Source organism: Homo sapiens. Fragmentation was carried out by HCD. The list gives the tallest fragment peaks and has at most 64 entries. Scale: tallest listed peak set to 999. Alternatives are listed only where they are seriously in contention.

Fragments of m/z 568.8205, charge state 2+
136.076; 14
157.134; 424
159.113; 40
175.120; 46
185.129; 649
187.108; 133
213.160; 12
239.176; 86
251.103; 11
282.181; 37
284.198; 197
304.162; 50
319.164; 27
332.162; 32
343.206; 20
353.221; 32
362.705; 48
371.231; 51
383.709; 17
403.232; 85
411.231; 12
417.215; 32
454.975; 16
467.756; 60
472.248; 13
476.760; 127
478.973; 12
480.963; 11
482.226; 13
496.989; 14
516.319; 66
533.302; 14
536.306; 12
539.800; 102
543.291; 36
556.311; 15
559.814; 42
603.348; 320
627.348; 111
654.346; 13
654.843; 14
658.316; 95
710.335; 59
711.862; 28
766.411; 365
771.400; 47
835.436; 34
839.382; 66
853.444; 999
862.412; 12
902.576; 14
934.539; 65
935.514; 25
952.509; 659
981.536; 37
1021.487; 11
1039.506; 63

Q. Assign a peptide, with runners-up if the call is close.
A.
1) ALVSYSLVER	0.99

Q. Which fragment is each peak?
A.
Y immonium 136.076
a2 157.134
int VS-CO 159.113
y1 175.120
b2 185.129
int VS 187.108
int LV 213.160
int SY 251.103
b3 284.198
y2 304.162
b4-H2O 353.221
b4 371.231
y6^2+ 383.709
y3 403.232
y8-H2O^2+ 467.756
y8^2+ 476.760
y4 516.319
y9^2+ 533.302
p-H2O^2+ 559.814
y5 603.348
y6 766.411
y7-H2O 835.436
y7 853.444
y8 952.509

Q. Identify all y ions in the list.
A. y1, y2, y3, y4, y5, y6, y7, y8 and y9.

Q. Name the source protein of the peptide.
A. Protocadherin alpha-10 (PCDHA10, Q9Y5I2), residues 487 to 496; the same sequence is also encoded elsewhere (other genes: 11).

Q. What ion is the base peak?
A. m/z 853.444 is assigned as y7, that is, the last 7 residues (SYSLVER), charge 1+.